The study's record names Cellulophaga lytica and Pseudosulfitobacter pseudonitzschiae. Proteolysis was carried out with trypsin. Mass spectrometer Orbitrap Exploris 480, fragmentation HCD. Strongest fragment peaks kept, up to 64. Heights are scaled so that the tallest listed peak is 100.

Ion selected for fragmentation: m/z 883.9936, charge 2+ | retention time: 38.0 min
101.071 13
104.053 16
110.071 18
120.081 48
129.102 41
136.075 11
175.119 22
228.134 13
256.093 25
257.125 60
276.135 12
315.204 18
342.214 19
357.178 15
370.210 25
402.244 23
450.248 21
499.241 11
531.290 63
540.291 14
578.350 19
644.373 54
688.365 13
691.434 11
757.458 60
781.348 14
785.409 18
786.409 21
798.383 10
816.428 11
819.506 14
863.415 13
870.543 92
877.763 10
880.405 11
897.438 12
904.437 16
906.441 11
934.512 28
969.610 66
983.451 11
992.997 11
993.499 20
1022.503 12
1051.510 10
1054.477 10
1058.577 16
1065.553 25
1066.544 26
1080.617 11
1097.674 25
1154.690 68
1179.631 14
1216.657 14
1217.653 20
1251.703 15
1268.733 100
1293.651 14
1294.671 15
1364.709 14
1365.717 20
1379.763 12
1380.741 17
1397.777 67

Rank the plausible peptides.
AANLENGQVLLIENLR (0.99)

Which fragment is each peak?
y1 = 175.119 | y3 = 402.244 | y4 = 531.290 | y5 = 644.373 | y6 = 757.458 | y7 = 870.543 | y8 = 969.610 | y9 = 1097.674 | y10 = 1154.690 | y11 = 1268.733 | y12 = 1397.777 | b3 = 257.125 | b4 = 370.210 | b9 = 897.438 | y11-NH3 = 1251.703 | y12-H2O = 1379.763 | y12-NH3 = 1380.741 | b8-NH3 = 781.348 | b10-NH3 = 993.499 | a4 = 342.214 | internal NL = 228.134 | internal NLE = 357.178 | immonium Q = 101.071

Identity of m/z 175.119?
That's y1 at m/z 175.119, in other words the last residue (R), charge 1+.

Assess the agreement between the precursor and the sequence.
Computed m/z 883.9916, giving +2.3 ppm error.

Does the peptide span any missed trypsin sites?
None.

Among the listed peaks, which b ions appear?
b3, b4 and b9.